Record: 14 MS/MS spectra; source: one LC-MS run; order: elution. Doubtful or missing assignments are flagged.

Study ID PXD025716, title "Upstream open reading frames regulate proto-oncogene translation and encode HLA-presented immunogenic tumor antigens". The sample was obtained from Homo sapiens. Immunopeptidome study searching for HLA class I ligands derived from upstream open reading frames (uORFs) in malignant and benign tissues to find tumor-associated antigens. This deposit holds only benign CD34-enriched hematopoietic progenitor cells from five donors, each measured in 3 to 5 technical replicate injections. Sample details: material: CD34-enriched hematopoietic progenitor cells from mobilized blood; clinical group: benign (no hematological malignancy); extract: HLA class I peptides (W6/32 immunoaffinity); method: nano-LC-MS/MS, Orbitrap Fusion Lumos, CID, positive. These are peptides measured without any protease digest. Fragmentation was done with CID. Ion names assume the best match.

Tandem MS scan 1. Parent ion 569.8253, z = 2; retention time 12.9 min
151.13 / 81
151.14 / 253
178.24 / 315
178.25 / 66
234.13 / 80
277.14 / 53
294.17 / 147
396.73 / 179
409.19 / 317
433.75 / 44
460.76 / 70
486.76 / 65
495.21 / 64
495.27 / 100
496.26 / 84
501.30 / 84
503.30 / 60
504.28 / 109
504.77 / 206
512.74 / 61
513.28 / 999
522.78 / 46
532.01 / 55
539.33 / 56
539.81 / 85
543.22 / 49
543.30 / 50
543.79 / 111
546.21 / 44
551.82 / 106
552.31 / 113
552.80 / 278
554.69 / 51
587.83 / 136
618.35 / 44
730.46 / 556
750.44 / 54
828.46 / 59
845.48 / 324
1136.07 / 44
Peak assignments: 503.30 y4, 730.46 y6, 845.48 y7, 501.30 y8^2, 294.17 b2, 409.19 b3, 396.73 b6^2, 460.76 b7^2, 504.28 b8^2, 828.46 y7-17, 277.14 b2-17, 618.35 b5-18, 495.27 b8-18^2
Best hit: HRDKVRQSL 0.99
Monoisotopic mass: 1137.6367 Da; Cleavages seen: 7 of 8; Protein match: WD repeat-containing protein 46 (WDR46, O15213); Residues whose order the peaks leave open: K4-V5

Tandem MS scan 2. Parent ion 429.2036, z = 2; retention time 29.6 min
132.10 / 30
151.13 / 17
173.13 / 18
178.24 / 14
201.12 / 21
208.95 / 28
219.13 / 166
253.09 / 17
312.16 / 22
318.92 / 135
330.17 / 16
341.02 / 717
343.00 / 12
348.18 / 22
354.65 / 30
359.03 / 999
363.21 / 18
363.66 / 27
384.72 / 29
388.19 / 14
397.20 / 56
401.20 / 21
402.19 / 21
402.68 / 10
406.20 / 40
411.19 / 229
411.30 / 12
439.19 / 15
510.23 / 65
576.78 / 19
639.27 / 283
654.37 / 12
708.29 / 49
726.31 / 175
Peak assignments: 132.10 y1, 219.13 y2, 348.18 y3, 253.09 b2, 439.19 b4, 510.23 b5, 639.27 b6, 726.31 b7, 363.66 b7^2, 201.12 y2-18, 330.17 y3-18, 401.20 y4-18, 708.29 b7-18, 354.65 b7-18^2
Best hit: DHSVAESL 0.99
Monoisotopic mass: 856.3927 Da; Cleavages seen: 5 of 7; Protein match: Delta(3,5)-Delta(2,4)-dienoyl-CoA isomerase, mitochondrial (ECH1, Q13011); Residues whose order the peaks leave open: D1-H2, S3-V4

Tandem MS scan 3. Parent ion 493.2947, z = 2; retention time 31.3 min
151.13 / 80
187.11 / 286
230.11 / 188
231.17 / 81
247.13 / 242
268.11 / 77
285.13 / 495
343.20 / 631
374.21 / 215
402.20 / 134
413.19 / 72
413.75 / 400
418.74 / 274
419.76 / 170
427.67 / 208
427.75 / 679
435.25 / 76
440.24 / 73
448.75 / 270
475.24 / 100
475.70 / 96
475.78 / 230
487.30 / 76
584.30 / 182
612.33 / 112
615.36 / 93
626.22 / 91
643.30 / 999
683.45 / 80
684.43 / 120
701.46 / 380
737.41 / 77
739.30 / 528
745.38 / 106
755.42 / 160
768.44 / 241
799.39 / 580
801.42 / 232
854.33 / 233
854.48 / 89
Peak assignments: 231.17 y2, 701.46 y6, 419.76 y7^2, 285.13 b2, 413.19 b3, 755.42 b6, 854.48 b7, 427.75 b7^2, 683.45 y6-18, 684.43 y6-17, 737.41 b6-18, 418.74 b7-18^2
Best hit: FHQKTIVL 0.99
Monoisotopic mass: 984.5757 Da; Cleavages seen: 5 of 7; Protein match: Kinetochore protein Nuf2 (NUF2, Q9BZD4); Residues whose order the peaks leave open: K4-I6
Probably co-isolated: TQLPGSSQPA (2+), giving 187.11 y2, 230.11 b2, 343.20 b3, 402.20 y4, 584.30 b6, 643.30 y7, 799.39 b8

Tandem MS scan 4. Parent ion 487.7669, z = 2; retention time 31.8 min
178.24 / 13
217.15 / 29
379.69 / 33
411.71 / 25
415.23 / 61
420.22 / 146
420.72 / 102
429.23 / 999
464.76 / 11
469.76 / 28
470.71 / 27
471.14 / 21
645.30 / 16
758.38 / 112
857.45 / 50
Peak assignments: 217.15 y2, 645.30 b6, 758.38 b7, 379.69 b7^2, 857.45 b8, 429.23 b8^2, 420.22 b8-18^2, 420.72 b8-17^2
Best hit: GRSDTQLVV 0.90
Monoisotopic mass: 973.5193 Da; Cleavages seen: 3 of 8; Protein match: Stalled ribosome sensor GCN1 (GCN1, Q92616); Residues whose order the peaks leave open: G1-Q6

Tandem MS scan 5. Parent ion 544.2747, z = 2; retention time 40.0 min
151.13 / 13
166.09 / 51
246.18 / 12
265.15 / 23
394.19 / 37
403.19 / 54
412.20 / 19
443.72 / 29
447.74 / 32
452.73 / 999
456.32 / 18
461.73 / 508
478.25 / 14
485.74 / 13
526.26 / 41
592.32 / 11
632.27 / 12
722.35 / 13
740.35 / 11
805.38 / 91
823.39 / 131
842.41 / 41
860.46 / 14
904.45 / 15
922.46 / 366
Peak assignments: 166.09 y1, 265.15 y2, 740.35 y7, 722.35 b7, 823.39 b8, 412.20 b8^2, 922.46 b9, 461.73 b9^2, 805.38 b8-18, 403.19 b8-18^2, 904.45 b9-18, 452.73 b9-18^2
Best hit: HPIEGSTTVF 0.90
Monoisotopic mass: 1086.5346 Da; Cleavages seen: 4 of 9; Protein match: Fatty acid synthase (FASN, P49327); Residues whose order the peaks leave open: H1-I3, E4-T7

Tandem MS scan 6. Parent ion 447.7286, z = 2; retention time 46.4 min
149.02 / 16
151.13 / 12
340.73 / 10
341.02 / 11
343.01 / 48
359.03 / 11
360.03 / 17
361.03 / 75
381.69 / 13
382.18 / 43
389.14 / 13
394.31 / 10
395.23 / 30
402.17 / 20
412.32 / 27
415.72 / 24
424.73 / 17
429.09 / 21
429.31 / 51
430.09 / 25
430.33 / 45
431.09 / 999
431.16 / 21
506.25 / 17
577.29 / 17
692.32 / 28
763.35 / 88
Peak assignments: 506.25 b4, 577.29 b5, 692.32 b6, 763.35 b7, 382.18 b7^2
Best hit: MRAFADAL 0.90
Monoisotopic mass: 893.4429 Da; Cleavages seen: 4 of 7; Protein match: T-complex protein 1 subunit epsilon (CCT5, P48643); Residues whose order the peaks leave open: M1-F4

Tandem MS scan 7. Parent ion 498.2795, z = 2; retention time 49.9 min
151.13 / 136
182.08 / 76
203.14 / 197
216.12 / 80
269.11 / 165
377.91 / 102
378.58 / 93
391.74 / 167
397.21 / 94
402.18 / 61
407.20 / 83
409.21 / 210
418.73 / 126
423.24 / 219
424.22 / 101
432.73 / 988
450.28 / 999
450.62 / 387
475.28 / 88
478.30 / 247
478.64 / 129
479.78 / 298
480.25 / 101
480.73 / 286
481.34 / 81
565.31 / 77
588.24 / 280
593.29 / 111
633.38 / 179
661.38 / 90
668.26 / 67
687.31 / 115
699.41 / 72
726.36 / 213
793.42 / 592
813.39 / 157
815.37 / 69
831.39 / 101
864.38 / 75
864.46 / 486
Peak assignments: 203.14 y2, 565.31 b5, 793.42 b7, 397.21 b7^2, 864.46 b8, 432.73 b8^2, 424.22 b8-17^2
Best hit: SHVIQDIAL 0.75; alternatively another sequence or form 0.25
Probably co-isolated: DAMQAAVQY (2+), giving 182.08 y1, 409.21 y3, 588.24 b6, 687.31 b7, 815.37 b8

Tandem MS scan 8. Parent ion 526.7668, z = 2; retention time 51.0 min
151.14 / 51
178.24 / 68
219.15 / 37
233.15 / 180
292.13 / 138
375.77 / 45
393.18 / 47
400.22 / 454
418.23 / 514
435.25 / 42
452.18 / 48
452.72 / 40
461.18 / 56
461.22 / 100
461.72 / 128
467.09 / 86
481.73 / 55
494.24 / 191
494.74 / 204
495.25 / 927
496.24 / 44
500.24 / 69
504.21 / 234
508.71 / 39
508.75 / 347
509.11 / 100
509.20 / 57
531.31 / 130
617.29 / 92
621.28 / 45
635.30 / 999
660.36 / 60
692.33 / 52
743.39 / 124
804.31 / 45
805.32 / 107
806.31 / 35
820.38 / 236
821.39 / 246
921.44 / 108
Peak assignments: 233.15 y2, 418.23 y4, 531.31 y5, 660.36 y6, 292.13 b2, 393.18 b3, 635.30 b5, 692.33 b6, 820.38 b7, 921.44 b8, 400.22 y4-18, 743.39 y7-18, 504.21 b4-18, 617.29 b5-18, 821.39 b7 isotope
Best hit: YQTEIGQTL 0.99
Monoisotopic mass: 1051.5186 Da; Cleavages seen: 7 of 8; Protein match: Farnesyl pyrophosphate synthase (FDPS, P14324); Residues whose order the peaks leave open: Y1-Q2

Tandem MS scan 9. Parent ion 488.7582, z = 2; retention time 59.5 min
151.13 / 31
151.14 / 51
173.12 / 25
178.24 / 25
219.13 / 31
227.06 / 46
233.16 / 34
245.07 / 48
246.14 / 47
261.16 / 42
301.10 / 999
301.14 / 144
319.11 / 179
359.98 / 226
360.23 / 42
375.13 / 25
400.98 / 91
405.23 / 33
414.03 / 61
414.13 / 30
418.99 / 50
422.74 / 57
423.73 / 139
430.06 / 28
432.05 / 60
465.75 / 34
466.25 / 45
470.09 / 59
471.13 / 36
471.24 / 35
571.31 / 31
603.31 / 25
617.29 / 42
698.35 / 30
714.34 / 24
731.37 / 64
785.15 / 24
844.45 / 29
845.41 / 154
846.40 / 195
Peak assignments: 246.14 y2, 617.29 y6, 261.16 b2, 360.23 b3, 603.31 b5, 731.37 b7, 845.41 b8, 698.35 y7-18, 714.34 b7-17, 233.16 a2
Best hit: FLVENGANI 0.90
Monoisotopic mass: 975.5025 Da; Cleavages seen: 5 of 8; Protein match: Protein phosphatase 1 regulatory subunit 12A (PPP1R12A, O14974); Residues whose order the peaks leave open: F1-L2, E4-N5, G6-A7

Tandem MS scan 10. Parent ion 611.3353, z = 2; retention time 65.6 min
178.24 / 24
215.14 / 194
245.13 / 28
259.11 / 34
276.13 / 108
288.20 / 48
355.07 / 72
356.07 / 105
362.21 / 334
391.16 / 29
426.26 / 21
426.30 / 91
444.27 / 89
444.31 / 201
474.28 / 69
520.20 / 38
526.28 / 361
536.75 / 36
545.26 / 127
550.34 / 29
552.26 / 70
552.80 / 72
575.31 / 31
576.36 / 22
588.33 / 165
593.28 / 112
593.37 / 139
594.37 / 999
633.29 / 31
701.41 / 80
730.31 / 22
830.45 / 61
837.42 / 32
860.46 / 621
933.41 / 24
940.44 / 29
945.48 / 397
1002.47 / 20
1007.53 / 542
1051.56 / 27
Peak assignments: 215.14 y2, 362.21 y3, 1051.56 y9, 526.28 y9^2, 860.46 b8, 1007.53 b9
Best hit: GLPENHIVFPV 0.90
Monoisotopic mass: 1220.6554 Da; Cleavages seen: 3 of 10; Protein match: Neutrophil gelatinase-associated lipocalin (LCN2, P80188); Residues whose order the peaks leave open: G1-L2, P3-V8, P10-V11
Probably co-isolated: FQDEINWRL (2+), giving 276.13 b2, 288.20 y2, 391.16 b3, 474.28 y3, 520.20 b4, 588.33 y4, 633.29 b5, 701.41 y5, 830.45 y6, 933.41 b7, 945.48 y7

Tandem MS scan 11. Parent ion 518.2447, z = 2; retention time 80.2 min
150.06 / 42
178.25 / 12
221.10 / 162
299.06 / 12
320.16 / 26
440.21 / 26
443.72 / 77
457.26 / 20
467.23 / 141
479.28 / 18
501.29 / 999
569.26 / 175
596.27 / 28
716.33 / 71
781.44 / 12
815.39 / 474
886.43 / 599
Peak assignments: 150.06 y1, 221.10 y2, 320.16 y3, 467.23 y4, 596.27 y5, 440.21 b4, 569.26 b5, 716.33 b6, 815.39 b7, 886.43 b8
Best hit: DPNLEFVAM 0.99
Monoisotopic mass: 1034.4743 Da; Cleavages seen: 5 of 8; Protein match: GTP-binding nuclear protein Ran (RAN, P62826); Residues whose order the peaks leave open: D1-L4

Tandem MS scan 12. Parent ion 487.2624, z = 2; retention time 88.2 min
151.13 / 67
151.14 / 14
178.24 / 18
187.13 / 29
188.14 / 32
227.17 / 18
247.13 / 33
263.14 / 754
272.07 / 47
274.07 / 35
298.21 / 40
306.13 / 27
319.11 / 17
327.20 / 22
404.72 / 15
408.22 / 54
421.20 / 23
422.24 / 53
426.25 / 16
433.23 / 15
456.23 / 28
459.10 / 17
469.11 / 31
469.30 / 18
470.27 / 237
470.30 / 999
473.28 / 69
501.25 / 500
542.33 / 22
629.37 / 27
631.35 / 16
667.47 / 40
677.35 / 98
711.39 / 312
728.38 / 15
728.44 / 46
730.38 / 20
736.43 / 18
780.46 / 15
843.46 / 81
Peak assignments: 263.14 y2, 473.28 y4, 501.25 b5, 711.39 b7, 456.23 int(MNIP)
Best hit: AAMNIPIPF 0.90
Monoisotopic mass: 972.5103 Da; Cleavages seen: 2 of 8; Protein match: Regulator of nonsense transcripts 1 (UPF1, Q92900); Residues whose order the peaks leave open: A1-I5, P6-I7, P8-F9
Probably co-isolated: ILAPFSVDL (2+), giving 227.17 b2, 247.13 y2, 298.21 b3, 433.23 y4, 542.33 b5, 629.37 b6, 677.35 y6, 843.46 b8

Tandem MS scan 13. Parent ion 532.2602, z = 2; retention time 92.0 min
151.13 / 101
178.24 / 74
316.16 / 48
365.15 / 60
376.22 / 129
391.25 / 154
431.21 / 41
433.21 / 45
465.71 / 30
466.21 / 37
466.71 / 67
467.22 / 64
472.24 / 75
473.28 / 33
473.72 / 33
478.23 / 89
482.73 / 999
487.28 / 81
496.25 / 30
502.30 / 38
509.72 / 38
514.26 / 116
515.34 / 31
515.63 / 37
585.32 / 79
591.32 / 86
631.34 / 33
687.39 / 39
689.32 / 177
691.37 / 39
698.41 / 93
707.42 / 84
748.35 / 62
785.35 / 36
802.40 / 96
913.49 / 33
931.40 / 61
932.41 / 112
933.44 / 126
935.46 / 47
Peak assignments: 748.35 y7, 316.16 b3, 785.35 b8, 932.41 b9
Best hit: VLCDPGEAFL 0.90
Monoisotopic mass: 1062.5056 Da; Cleavages seen: 3 of 9; Protein match: Probable inactive 1-aminocyclopropane-1-carboxylate synthase-like protein 2 (ACCSL, Q4AC99); Residues whose order the peaks leave open: V1-C3, D4-A8

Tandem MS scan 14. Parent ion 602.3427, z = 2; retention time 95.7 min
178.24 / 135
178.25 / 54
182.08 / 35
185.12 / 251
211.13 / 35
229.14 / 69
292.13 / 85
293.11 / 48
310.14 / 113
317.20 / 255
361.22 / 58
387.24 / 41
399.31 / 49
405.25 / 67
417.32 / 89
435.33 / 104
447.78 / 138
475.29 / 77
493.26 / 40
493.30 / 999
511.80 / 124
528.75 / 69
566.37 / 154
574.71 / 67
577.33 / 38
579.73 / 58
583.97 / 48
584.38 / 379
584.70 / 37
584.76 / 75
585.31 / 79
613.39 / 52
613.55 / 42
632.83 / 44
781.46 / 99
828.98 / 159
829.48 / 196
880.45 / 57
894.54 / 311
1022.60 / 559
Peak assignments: 182.08 y1, 310.14 y2, 880.45 y7, 781.46 b7, 894.54 b8, 1022.60 b9, 292.13 y2-18, 293.11 y2-17
Best hit: IPIWGTLIQY 0.85; alternatively ALPLWLSLQY 0.05
Monoisotopic mass: 1202.6699 Da; Cleavages seen: 4 of 9; Protein match: Lysophosphatidylcholine acyltransferase 1 (LPCAT1, Q8NF37); Residues whose order the peaks leave open: I1-I3, W4-L7